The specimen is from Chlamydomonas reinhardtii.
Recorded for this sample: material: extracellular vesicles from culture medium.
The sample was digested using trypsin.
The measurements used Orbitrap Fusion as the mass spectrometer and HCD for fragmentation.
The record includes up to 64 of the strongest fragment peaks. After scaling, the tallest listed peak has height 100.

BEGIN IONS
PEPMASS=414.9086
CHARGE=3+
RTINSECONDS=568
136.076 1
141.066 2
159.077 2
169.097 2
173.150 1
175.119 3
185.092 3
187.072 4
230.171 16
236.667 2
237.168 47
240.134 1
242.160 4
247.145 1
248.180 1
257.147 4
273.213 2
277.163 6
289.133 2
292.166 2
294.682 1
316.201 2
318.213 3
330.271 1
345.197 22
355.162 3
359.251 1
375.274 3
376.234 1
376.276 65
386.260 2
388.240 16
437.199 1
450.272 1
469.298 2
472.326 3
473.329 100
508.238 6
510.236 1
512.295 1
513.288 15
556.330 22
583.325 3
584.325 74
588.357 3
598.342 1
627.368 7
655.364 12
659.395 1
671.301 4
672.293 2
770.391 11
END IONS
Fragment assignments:
159.077 internal AD-CO
169.097 internal AP
187.072 internal AD
230.171 whole tag
237.168 y2²⁺
240.134 internal APA
294.682 y3²⁺
345.197 b1
355.162 internal PAAD
359.251 y1-NH3
376.276 y1
388.240 a2
473.329 y2
513.288 b3
556.330 a4
584.325 b4
588.357 y3
627.368 a5
655.364 b5
659.395 y4
770.391 b6
Ranking:
#1 (+229.16)-DAPAADPK(+229.16): 98%
Mods: a TMT 6/10/11-plex tag on the N-terminus and a TMT 6/10/11-plex tag on K8
Elemental formula: C49[13C]8H93N11[15N]2O17
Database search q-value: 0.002
Precursor neutral mass: 1241.704 Da
Stretches of unproven order: A2-P3